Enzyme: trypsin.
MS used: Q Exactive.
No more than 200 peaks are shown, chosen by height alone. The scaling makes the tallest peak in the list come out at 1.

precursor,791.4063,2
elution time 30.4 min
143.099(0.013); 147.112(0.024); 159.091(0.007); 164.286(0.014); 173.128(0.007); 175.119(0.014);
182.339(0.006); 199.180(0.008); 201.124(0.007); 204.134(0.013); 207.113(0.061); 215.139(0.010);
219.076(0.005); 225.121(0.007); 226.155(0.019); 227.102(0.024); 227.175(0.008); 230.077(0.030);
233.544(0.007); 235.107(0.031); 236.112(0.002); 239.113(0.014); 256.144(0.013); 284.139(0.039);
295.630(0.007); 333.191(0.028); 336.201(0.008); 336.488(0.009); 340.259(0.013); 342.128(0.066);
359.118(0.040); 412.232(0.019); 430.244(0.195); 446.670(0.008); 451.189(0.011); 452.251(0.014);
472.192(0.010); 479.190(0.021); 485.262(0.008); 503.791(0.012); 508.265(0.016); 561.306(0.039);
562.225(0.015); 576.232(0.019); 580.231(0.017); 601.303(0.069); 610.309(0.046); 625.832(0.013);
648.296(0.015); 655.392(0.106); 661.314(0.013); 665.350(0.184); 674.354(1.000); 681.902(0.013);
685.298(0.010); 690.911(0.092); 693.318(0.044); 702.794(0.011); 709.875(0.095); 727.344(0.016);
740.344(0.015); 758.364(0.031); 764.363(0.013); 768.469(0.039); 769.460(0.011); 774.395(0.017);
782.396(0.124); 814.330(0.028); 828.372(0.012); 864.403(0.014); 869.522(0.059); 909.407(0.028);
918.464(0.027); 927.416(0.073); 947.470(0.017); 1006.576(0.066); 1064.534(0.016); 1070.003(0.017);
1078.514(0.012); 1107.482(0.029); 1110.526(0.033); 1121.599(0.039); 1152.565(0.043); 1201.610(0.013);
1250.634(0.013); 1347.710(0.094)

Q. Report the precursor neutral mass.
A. By the relation M = (m/z − 1.00728) × 2, M is 1580.798 Da.

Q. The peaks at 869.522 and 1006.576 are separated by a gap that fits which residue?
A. That is a gap of 137.054, so it matches histidine (H) (residue mass 137.059).

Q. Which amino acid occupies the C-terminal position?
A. Lysine, i.e. K.

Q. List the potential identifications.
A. YAPEDHTLPKPWK
Est. probability: 0.99
Could also be: n/a

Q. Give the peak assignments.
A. y_1 147.11, y_2 333.19, y_3 430.24, y_5 655.39, y_6 768.47, y_7 869.52, y_8 1006.58, y_8^2 503.79, y_9 1121.60, y_9^2 561.31, y_10 1250.63, y_10^2 625.83, y_11 1347.71, y_11^2 674.35, y_12^2 709.88, b_2 235.11, b_5 576.23, b_7 814.33, b_8 927.42, b_10 1152.57, y_3-18 412.23, y_11-18^2 665.35, b_8-18 909.41, a_2 207.11, prec-18^2 782.40, internal-TL 215.14, internal-PK 226.16, internal-PE 227.10, internal-HT 239.11, internal-PW-28 256.14, internal-PW 284.14, internal-PED 342.13, internal-PEDH 479.19, internal-PEDHT 580.23, internal-PEDHTL 693.32, immonium W 159.09, b_2 M+1 236.11

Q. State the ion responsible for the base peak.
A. The signal at m/z 674.354 corresponds to y_11^2, namely the last 11 residues (PEDHTLPKPWK), charge 2+.

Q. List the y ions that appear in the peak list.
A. y1, y2, y3, y5, y6, y7, y8, y9, y10, y11 and y12.

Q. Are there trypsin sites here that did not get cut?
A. No, none.